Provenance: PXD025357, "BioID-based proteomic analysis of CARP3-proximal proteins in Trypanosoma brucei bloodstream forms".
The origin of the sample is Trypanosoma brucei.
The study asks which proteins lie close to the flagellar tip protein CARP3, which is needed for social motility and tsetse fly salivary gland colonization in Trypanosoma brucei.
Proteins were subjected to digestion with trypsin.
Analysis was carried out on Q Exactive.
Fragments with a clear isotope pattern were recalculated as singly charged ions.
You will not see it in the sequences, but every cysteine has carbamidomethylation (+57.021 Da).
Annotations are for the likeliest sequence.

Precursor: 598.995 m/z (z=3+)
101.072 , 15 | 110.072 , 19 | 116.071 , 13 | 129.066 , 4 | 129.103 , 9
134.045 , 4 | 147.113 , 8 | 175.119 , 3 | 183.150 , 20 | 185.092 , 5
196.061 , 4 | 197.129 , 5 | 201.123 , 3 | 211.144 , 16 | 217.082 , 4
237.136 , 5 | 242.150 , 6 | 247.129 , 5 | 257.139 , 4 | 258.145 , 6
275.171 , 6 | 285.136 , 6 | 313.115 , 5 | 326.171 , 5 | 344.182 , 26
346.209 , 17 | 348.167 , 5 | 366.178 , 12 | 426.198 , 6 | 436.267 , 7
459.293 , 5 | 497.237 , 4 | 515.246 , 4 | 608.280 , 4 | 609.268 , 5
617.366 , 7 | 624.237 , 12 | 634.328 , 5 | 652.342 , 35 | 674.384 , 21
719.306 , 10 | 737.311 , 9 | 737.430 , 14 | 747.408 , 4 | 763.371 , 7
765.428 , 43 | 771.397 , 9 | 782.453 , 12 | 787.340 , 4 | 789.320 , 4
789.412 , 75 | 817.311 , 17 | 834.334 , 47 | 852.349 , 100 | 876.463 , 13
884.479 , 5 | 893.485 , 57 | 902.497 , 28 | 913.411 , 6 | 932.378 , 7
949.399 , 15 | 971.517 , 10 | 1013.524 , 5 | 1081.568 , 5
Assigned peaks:
- 147.113: y1 +K
- 275.171: y2 +Q
- 346.209: y3 +A
- 459.293: y4 +I
- 617.366: y6 +GT
- 674.384: y7 +G
- 789.412: y8 +N(+0.98)
- 902.497: y9 +I
- 436.267: b4
- 652.342: b6 +SE
- 765.428: b7 +I
- 893.485: b8 +Q
- 129.103: y1-18
- 258.145: y2-17
- 771.397: y8-18
- 884.479: y9-18
- 1013.524: y10-17
- 634.328: b6-18
- 876.463: b8-17
- 737.430: a7
- 217.082: int. SE
- 237.136: int. HV
- 242.150: int. IQ
- 101.072: imm(Q)
- 110.072: imm(H)
Candidate: KAHVSEIQIN(+0.98)GGTIAQK
Confidence in the match: 99%
Mods: deamidation on N10
Matched intensity: 49%
Bond coverage: 11 of 16
Precursor neutral mass: 1793.963 Da
Residues whose order the peaks leave open: K1-V4, S5-E6, G12-T13